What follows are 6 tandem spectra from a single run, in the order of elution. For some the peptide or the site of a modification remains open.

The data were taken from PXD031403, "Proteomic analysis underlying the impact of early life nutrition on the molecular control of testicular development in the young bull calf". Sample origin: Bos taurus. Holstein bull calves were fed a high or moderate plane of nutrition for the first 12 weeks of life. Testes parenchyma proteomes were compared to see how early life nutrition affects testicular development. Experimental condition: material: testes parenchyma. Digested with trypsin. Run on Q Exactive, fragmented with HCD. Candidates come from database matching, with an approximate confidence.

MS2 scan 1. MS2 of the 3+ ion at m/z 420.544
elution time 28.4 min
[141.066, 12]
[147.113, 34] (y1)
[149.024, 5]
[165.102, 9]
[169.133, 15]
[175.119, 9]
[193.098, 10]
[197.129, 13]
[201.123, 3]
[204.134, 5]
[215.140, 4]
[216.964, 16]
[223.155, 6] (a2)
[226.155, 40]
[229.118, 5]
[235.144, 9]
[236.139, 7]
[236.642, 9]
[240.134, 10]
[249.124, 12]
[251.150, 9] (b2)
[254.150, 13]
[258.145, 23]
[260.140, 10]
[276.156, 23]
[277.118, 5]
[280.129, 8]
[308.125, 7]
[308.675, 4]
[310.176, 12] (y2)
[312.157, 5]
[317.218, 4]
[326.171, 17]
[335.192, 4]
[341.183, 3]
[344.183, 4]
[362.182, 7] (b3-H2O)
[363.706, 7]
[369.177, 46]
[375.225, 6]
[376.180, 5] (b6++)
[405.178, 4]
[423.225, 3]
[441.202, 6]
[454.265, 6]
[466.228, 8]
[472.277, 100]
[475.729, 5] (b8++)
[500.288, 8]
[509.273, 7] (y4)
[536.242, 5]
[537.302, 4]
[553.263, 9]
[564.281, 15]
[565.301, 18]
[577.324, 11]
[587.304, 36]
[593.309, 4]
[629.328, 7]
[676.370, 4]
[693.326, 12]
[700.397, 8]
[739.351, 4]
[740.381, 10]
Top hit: HLEFSHAQYK - high, 90%
Chemical formula: C58H82N16O16
Explained intensity: 11%
Source protein: N-acetylneuraminate-9-phosphate synthase (NANS, Q1RMX7)
Protein positions: 87-96
Order taken from the database: H1-L2, E3-H6, A7-Q8

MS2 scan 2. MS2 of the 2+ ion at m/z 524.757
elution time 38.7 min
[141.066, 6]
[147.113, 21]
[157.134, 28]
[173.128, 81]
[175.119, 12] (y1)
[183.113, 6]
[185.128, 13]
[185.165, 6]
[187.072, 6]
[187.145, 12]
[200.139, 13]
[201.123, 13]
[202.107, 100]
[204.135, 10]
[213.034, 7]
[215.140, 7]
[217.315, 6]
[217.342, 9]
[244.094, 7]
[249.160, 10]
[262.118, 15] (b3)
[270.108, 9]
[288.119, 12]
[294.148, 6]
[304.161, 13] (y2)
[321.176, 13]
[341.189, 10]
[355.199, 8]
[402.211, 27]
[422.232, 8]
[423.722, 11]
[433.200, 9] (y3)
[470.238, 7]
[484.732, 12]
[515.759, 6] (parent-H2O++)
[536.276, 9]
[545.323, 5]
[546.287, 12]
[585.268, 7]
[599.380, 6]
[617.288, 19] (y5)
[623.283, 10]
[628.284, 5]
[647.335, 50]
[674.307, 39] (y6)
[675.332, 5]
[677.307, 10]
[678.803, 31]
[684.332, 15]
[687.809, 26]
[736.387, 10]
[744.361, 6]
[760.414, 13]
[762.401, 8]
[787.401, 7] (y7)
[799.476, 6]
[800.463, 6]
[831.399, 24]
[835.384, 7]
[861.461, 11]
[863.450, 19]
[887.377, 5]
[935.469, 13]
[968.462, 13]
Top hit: GGFLGPSEER - high, 90%
Chemical formula: C45H69N13O16
Explained intensity: 13%
Source protein: Angiotensin II receptor-associated protein (AGTRAP, Q17QI4)
Protein positions: 114-123
Order taken from the database: G1-F3, P6-S7
Likely co-fragmented peptide: SLENYHFVDEHGK, charge 3, m/z 525.58; its peaks: y1 147.113, b2 201.123, y2 204.135, y4 470.238, y6 684.332, y7 831.399, y8 968.462

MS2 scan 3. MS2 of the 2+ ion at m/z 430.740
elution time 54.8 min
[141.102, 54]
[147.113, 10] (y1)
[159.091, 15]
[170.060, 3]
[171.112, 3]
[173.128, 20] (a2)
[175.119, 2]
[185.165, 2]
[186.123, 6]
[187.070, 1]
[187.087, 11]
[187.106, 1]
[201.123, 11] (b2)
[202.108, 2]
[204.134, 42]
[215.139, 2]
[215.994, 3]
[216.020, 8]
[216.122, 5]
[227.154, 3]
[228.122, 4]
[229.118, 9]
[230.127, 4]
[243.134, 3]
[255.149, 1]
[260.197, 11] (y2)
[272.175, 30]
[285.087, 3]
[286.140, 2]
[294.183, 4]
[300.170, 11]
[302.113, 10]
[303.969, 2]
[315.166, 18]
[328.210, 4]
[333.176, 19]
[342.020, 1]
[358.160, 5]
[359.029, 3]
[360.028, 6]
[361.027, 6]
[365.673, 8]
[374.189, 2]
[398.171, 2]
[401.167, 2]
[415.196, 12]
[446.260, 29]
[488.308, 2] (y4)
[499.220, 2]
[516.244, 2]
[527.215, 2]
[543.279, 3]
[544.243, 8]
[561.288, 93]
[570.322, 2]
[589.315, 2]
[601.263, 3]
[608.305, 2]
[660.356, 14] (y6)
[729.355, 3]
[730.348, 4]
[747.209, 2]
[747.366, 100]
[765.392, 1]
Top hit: SLGDLDLK - moderate, 70% or VSEVLEGK - very low, 10%

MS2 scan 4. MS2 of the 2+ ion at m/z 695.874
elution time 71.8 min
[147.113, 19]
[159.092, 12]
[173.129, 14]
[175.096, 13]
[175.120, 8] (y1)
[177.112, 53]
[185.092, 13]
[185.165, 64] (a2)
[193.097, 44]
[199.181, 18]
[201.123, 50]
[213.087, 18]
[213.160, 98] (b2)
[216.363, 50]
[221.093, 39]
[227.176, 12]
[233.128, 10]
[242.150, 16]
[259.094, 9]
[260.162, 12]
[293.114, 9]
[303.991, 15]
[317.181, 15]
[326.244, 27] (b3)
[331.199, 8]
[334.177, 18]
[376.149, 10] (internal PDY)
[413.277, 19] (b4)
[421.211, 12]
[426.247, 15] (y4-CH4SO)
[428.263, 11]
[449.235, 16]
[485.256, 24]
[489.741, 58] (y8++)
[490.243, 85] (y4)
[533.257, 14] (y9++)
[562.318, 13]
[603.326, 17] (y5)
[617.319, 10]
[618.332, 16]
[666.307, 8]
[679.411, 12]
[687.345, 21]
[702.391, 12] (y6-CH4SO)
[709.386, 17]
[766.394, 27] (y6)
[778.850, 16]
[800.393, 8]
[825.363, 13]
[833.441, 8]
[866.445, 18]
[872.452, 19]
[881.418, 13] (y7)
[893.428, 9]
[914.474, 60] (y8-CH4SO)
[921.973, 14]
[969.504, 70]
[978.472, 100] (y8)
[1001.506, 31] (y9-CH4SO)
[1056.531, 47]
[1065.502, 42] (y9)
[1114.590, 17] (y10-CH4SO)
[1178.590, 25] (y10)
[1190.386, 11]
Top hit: VLLSPDYLPAM[Oxidation]R - very high, 99%
Chemical formula: C63H103N15O18S
Explained intensity: 46%
Source protein: E3 ubiquitin-protein ligase HUWE1 (HUWE1, A0AAA9SGA6)
Protein positions: 682-693
Order taken from the database: V1-L2, P9-M11
Likely co-fragmented peptide: GYISPYFINTSK, charge 2, m/z 695.36; its peaks: y1 147.113, b2 221.093, b3 334.177, b4 421.211, y4 449.235, y5 562.318, y6 709.386, y7 872.452, y8 969.504, y9 1056.531

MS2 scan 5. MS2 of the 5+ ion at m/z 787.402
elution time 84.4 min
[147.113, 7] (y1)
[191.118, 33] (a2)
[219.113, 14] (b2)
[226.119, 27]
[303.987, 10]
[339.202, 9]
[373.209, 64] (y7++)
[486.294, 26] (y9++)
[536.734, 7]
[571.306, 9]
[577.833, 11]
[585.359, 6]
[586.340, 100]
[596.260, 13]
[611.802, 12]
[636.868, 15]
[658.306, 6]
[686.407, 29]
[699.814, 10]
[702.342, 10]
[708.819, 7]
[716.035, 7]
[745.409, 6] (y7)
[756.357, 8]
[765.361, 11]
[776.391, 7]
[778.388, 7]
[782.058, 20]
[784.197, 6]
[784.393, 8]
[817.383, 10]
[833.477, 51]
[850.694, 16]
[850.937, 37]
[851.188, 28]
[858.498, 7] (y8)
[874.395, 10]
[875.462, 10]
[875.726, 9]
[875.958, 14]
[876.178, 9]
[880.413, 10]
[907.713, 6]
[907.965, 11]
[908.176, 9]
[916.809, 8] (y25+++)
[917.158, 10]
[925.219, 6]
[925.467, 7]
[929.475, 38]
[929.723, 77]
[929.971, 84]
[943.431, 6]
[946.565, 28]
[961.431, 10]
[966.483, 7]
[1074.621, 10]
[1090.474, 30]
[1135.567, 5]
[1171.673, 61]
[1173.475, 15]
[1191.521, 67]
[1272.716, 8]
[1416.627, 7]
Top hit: AFSEVPDRAPDGRPEETLDSSQQLQAHILAATQNLK - low, 60%
Likely co-fragmented peptide: KIEEAMDGSETPQLFTVLPEK, charge 3, m/z 788.07; its peaks: b5 571.306, y5 585.359, y6 686.407, b6 702.342, b8 874.395, y11 1272.716, b13 1416.627

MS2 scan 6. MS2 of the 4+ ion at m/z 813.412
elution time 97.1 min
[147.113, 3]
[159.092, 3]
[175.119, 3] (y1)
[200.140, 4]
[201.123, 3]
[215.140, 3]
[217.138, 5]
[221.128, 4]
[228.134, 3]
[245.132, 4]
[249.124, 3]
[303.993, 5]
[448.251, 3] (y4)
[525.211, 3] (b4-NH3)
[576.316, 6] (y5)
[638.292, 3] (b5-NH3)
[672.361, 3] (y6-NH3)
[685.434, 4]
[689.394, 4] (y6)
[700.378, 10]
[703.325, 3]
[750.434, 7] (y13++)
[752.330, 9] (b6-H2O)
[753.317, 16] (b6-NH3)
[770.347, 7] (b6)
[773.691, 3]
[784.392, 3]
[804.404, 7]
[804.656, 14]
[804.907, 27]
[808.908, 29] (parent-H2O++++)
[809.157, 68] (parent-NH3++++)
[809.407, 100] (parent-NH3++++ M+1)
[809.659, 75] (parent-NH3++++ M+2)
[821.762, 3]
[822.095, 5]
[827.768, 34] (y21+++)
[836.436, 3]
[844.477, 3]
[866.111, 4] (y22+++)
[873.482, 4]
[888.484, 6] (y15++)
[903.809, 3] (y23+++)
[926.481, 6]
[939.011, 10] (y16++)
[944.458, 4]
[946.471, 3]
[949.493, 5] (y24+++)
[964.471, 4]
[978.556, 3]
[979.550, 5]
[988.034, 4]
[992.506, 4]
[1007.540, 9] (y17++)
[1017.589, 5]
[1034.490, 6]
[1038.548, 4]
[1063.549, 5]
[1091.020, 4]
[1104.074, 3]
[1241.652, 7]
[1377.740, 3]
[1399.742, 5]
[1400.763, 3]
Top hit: QFEHLDPQNQHTFEARDLELLIQTATR - very high, 99%
Chemical formula: C142H220N42O46
Explained intensity: 66%
Source protein: Nucleobindin-1 (NUCB1, Q0P569)
Protein positions: 134-160
Order taken from the database: Q1-E3, P7-Q10, F13-E14, A15-L21, T24-T26